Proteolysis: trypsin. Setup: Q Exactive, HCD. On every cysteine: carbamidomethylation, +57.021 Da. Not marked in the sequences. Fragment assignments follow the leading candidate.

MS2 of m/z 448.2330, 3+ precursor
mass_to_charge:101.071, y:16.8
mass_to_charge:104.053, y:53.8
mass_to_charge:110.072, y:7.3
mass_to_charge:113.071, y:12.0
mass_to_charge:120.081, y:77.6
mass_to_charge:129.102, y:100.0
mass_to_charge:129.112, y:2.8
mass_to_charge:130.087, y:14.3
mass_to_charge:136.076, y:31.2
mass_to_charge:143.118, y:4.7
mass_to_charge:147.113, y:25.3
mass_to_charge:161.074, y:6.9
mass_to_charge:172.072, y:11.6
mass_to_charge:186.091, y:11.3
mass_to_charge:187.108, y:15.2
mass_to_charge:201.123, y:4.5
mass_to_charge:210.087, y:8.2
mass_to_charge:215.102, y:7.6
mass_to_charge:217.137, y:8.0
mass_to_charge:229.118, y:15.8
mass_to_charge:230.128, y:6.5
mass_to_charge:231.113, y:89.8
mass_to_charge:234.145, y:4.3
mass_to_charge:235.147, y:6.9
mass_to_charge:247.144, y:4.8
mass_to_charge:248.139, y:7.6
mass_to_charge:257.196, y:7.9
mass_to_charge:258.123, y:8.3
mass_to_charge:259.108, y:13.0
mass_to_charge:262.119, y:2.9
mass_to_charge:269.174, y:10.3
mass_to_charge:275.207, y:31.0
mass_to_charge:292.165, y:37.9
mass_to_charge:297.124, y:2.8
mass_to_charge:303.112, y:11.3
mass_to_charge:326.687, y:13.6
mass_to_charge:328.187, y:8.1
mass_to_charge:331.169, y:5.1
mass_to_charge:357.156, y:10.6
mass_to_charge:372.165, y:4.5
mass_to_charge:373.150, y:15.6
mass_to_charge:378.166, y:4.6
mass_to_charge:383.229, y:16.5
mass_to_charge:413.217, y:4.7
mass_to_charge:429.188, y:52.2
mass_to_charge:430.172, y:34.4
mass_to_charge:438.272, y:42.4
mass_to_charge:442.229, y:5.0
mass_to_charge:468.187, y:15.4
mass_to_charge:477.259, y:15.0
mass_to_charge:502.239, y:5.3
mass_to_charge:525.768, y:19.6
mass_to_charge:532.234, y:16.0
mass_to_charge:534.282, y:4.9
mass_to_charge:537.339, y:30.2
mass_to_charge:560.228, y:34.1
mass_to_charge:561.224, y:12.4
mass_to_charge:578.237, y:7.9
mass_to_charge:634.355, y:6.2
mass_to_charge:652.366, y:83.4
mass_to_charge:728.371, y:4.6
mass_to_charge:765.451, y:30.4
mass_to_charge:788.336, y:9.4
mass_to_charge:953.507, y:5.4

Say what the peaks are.
y1 = 147.113 | y2 = 275.207 | y3 = 438.272 | y4 = 537.339 | y4^2 = 269.174 | y5 = 652.366 | y5^2 = 326.687 | y6 = 765.451 | y6^2 = 383.229 | y8 = 953.507 | y8^2 = 477.259 | y9^2 = 534.282 | b5 = 578.237 | y1-H2O = 129.102 | y1-NH3 = 130.087 | y2-H2O = 257.196 | y5-H2O = 634.355 | y9-NH3^2 = 525.768 | b2-H2O = 258.123 | b2-NH3 = 259.108 | b3-H2O = 372.165 | b3-NH3 = 373.150 | b4-H2O = 429.188 | b4-NH3 = 430.172 | b5-H2O = 560.228 | b7-H2O = 788.336 | a1 = 101.071 | a2 = 248.139 | precursor-H2O^3 = 442.229 | int NG = 172.072 | int DV-CO = 187.108 | int ID-CO = 201.123 | int DV = 215.102 | int ID = 229.118 | int FN = 262.119 | int YK = 292.165 | int NGM = 303.112 | int IDV = 328.187 | int DVY = 378.166 | imm. M = 104.053 | imm. F = 120.081 | imm. Y = 136.076

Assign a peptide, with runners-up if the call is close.
QFNGMIDVYKK (0.99)